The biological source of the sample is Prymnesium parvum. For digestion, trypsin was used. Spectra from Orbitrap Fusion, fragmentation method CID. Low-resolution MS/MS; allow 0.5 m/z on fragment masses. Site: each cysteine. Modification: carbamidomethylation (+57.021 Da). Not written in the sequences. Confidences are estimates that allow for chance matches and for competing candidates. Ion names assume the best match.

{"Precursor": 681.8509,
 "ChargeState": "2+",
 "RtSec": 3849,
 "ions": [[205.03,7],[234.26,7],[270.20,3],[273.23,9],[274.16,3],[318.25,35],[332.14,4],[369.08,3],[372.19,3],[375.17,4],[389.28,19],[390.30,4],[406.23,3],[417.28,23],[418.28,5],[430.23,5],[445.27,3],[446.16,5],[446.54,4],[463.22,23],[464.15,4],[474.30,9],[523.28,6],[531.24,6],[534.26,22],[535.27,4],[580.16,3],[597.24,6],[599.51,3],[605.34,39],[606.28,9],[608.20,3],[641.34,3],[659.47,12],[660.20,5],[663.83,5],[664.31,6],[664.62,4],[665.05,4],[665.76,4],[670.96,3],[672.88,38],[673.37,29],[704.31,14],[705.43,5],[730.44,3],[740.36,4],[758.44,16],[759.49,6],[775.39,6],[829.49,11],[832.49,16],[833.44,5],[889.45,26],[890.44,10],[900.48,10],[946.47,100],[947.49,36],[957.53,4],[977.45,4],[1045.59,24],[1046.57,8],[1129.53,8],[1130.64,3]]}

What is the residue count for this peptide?
16 amino acid residues.

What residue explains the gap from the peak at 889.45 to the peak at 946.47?
Gap of 57.02 observed, consistent with residue mass 57.02 for glycine (G).

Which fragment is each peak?
- b2, 205.03
- y2, 234.26
- b3, 318.25
- y3-NH3, 332.14
- a4, 389.28
- y4, 406.23
- b4, 417.28
- b4 isotope, 418.28
- y5, 463.22
- y5 isotope, 464.15
- b5, 474.30
- y13++, 523.28
- b6, 531.24
- y6, 534.26
- y6 isotope, 535.27
- y7, 605.34
- y7 isotope, 606.28
- b8-H2O, 641.34
- b8, 659.47
- precursor-H2O++, 672.88
- y8, 704.31
- y8 isotope, 705.43
- a9, 730.44
- b9-H2O, 740.36
- b9, 758.44
- b9 isotope, 759.49
- y9, 775.39
- b10, 829.49
- y10, 832.49
- y10 isotope, 833.44
- y11, 889.45
- y11 isotope, 890.44
- b11, 900.48
- y12, 946.47
- y12 isotope, 947.49
- b12, 957.53
- y13, 1045.59
- y13 isotope, 1046.57
- b14, 1129.53
- b14 isotope, 1130.64

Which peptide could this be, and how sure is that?
FGLVGGGAVAAGGDSK
Estimated probability: 0.99

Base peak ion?
m/z 946.47: y12, the last 12 residues (GGGAVAAGGDSK), charge 1+.

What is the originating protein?
RRM domain-containing protein (AB1Y20_012607, A0AB34IL42), residues 299 to 314.